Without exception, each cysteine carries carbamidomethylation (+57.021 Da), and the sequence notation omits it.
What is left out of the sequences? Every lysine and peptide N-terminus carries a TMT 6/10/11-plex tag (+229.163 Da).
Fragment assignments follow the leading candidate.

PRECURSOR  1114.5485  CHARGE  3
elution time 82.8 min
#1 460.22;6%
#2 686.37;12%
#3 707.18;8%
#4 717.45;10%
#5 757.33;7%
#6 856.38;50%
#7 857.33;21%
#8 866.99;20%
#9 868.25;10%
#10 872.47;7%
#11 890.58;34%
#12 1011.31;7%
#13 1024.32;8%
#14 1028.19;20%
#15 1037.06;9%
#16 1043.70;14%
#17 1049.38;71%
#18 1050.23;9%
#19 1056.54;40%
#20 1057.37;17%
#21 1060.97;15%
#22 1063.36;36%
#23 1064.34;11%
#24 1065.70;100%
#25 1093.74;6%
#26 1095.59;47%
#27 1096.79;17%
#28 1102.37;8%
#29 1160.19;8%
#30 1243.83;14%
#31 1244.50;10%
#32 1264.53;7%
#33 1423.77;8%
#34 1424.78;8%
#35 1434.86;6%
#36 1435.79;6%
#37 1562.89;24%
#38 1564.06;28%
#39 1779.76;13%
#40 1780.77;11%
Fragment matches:
y4: 460.22
y6 +PE: 686.37
y9 +PVT[Phospho]: 1063.36
y16: 1779.76
y16++: 890.58
y18++ +LQ: 1011.31
y23++: 1243.83
b5: 757.33
b6 +V: 856.38
b8 +PA: 1024.32
b9 +A: 1095.59
b12 +PEL: 1434.86
b13 +Q: 1562.89
y8-H3PO4: 868.25
y10-H3PO4: 1093.74
y24-H3PO4++: 1244.50
b6 iso1: 857.33
y9 iso1: 1064.34
b9 iso1: 1096.79
b12 iso1: 1435.79
b13 iso1: 1564.06
y16 iso1: 1780.77
ID: TPETVVPAAPELQPSTSTDQPVT[Phospho]PEPTSR
Certainty: 85%
Alternatives: something else (confidence 15%)
Modified residues: phosphorylation on T23; Formula: C138[13C]4H231N35[15N]O54P; Error: -1.3 ppm; Cleavages seen: 10 of 28; Order not shown by the fragments: T1-V5, P7-A8, P10-E11, P14-Q20, P21-T23, P24-E25, P26-R29

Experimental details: The specimen is from Homo sapiens. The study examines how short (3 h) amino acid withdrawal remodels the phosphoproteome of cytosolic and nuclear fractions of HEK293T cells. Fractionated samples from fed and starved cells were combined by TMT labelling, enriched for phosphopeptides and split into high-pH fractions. Sample details: strain: HEK293T; material: cells; extract: phosphopeptide enrichment (Fe-NTA); fraction: 5. enzyme=trypsin. Which instrument and fragmentation? Orbitrap Fusion Lumos and CID. MS2 resolution: low (0.5 m/z tolerance).